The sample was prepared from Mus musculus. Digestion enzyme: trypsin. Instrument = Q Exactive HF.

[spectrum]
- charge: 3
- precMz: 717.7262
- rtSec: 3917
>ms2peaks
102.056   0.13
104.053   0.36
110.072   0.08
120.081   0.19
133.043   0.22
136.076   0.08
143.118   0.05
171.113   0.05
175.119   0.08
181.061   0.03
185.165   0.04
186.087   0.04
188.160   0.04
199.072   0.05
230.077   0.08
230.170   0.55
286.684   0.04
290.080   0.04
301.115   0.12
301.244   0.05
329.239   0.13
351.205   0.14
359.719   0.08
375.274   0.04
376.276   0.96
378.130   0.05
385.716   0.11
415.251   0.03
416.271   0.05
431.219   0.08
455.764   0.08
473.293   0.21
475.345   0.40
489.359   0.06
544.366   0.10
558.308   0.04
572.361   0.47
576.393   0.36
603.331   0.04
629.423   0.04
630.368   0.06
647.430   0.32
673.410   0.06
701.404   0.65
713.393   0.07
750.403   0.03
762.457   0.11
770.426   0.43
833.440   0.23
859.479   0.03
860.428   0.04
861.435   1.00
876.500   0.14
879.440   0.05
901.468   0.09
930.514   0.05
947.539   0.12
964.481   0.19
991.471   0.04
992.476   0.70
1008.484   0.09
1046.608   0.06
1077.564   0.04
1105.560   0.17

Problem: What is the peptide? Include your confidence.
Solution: (+229.16)-VSGVEC(+57.02)MIVANDATVK(+229.16)
Posterior probability: 99%

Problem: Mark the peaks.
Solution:
376.276 y1
475.345 y2
576.393 y3
647.430 y4
762.457 y5
876.500 y6
947.539 y7
1046.608 y8
329.239 b1
416.271 b2
473.293 b3
572.361 b4
701.404 b5
861.435 b6
992.476 b7
1105.560 b8
629.423 y4-H2O
859.479 y6-NH3
930.514 y7-NH3
301.244 a1
544.366 a4
673.410 a5
833.440 a6
964.481 a7
1077.564 a8
143.118 internal-VA-CO
171.113 internal-VA
186.087 internal-AN
230.077 internal-ND
290.080 internal-EC(+57.02)
301.115 internal-AND
102.056 immonium E
104.053 immonium M
133.043 immonium C(cam)
230.170 whole tag